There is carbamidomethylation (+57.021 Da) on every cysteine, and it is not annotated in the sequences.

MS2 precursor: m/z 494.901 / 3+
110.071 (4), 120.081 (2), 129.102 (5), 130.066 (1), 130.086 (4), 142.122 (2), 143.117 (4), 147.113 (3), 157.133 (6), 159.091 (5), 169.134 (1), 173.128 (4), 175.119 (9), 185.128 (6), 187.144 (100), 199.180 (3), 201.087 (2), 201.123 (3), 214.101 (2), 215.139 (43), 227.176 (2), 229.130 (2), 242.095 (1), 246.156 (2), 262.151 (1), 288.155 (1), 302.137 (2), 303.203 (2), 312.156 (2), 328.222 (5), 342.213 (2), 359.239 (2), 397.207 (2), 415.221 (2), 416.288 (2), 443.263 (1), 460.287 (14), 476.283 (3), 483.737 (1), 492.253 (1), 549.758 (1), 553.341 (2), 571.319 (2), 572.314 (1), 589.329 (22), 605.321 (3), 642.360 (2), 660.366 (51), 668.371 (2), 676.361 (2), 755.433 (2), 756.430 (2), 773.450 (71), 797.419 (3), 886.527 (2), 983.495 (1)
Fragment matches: 159.091 [imm W] | 129.102 [y1-H2O] | 173.128 [a2] | 130.086 [y1-NH3] | 110.071 [imm H] | 147.113 [y1] | 797.419 [y7] | 201.123 [b2] | 303.203 [y3] | 416.288 [y4] | 668.371 [y6] | 553.341 [y5] | 549.758 [y9^2] | 983.495 [y8] | 288.155 [b3] | 483.737 [y8-NH3^2] | 492.253 [y8^2]
Ranked matches: {"SLSN[-17.0265]DWEDHLGVK": 0.40}
Observed mass: 1481.681 Da

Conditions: The enzyme used for digestion was trypsin. The instrument in this experiment was Q Exactive; ions were fragmented by HCD.